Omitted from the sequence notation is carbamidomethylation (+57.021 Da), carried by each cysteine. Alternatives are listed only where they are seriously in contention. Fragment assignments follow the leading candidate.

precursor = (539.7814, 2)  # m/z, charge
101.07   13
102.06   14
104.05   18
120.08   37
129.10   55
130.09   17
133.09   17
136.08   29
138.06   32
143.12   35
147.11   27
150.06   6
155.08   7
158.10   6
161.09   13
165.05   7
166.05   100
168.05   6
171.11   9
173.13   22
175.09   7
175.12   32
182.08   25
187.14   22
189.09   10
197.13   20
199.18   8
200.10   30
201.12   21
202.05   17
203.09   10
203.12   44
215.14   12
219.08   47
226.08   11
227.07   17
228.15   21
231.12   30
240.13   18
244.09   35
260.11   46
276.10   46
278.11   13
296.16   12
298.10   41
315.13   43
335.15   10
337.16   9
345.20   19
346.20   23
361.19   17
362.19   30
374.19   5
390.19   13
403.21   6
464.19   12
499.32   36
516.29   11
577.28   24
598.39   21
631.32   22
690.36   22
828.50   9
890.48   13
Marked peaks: y1 175.12, y2 335.15, y3 464.19, y4 577.28, y5 690.36, y7 890.48, b2 189.09, a2 161.09, E immonium 102.06
Candidate peptides: {"TSSLLLECR": "90%"}
Modified residues: only the fixed ones; Mass error: -0.6 ppm; Share of listed intensity explained: 11%; Cleavages seen: 6 of 8; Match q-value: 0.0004; Organism: Mus musculus; Order not fixed by the main ion series: T1-S2, S3-L4

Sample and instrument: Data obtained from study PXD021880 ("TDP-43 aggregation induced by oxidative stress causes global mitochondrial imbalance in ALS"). The sample under study is from Mus musculus. The proteins had been digested by trypsin. Source instrument: Q Exactive HF. These are deconvoluted peaks, so an ion of higher charge, the precursor included, can appear at its 1+ m/z.